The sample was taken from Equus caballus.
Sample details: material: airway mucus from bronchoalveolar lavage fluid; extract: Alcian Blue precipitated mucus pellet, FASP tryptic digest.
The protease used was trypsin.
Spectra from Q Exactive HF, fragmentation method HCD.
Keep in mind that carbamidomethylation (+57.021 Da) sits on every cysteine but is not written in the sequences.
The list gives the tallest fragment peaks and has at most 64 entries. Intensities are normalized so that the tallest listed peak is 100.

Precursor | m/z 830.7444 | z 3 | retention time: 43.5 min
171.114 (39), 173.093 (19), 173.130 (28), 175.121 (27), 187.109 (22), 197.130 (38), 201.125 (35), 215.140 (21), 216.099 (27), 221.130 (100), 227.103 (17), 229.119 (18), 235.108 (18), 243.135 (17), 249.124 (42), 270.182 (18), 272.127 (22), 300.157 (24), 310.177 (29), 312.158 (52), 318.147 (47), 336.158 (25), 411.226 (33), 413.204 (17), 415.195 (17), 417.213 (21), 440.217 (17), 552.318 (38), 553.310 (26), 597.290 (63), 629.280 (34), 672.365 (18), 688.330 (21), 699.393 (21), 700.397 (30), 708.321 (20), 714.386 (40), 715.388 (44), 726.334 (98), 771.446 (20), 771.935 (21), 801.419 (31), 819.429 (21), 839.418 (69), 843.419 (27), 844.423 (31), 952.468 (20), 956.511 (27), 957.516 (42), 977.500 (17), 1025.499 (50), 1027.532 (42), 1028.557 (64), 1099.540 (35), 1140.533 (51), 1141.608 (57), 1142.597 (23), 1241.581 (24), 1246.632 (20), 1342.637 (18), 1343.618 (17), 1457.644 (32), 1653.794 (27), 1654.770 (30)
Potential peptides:
* TFSVTSTLPVDTTDWIEGETYK	0.99
PTMs: none; Theoretical neutral mass: 2489.1850 Da; Share of listed intensity explained: 41%; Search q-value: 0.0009; Order taken from the database: T1-F2, V4-V10, D11-T12, G18-E19, Y21-K22
Interpreted peaks: 310.177 y2 +YK; 411.226 y3 +T; 597.290 y5 +GE; 726.334 y6 +E; 839.418 y7 +I; 1025.499 y8 +W; 1140.533 y9 +D; 1241.581 y10 +T; 1457.644 y12 +DT; 249.124 b2 +TF; 336.158 b3 +S; 708.321 y6-H2O; 318.147 b3-H2O; 417.213 b4-H2O; 819.429 b8-H2O; 221.130 a2; 300.157 int. IEG; 312.158 int. PVD; 413.204 int. PVDT; 629.280 int. PVDTTD